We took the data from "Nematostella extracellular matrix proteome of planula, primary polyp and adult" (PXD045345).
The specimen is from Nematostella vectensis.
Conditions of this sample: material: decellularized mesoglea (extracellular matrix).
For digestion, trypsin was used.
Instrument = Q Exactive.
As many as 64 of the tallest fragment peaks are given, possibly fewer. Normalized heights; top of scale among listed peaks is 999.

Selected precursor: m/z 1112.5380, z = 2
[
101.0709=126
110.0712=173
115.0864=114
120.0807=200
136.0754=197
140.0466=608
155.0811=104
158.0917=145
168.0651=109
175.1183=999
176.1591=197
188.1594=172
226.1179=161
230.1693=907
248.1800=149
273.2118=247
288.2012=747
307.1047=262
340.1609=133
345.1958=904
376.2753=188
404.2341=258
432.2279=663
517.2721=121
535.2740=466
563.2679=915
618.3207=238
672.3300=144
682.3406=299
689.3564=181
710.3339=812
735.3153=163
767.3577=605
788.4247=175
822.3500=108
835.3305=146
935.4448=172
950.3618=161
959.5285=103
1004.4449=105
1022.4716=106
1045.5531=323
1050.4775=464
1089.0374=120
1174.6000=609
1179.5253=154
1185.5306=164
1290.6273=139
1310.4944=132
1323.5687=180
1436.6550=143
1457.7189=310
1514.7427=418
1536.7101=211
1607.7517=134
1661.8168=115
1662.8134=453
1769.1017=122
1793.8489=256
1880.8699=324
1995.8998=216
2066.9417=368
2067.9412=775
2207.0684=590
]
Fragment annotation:
120.08: immonium F
155.08: GP internal
158.09: y1-NH3
175.12: y1
226.12: GPA internal
230.17: whole tag
288.20: y2
345.20: b1
404.23: a2
432.23: b2
535.27: a3
563.27: b3
618.32: y6
672.33: y7-NH3
682.34: a4
689.36: y7
710.33: b4
767.36: b5
788.42: y8
935.44: b7
1022.47: a8
1045.55: y11
1050.48: b8
1174.60: y12
1179.53: b9
1323.57: b11
1436.66: b12
1457.72: y15
1514.74: y16
1661.82: y17
Candidate sequences: {"(tmt)-DSMFGPADESGIVAGGSELR": 0.99}
Monoisotopic mass: 2223.0681 Da | Bonds covered: 14 of 19 | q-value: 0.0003 | From protein: Uncharacterized protein (NEMVEDRAFT_v1g239293, A7RM50) | Residues: 153-172 | Organism: Nematostella vectensis | Precursor neutral mass: 2223.061 Da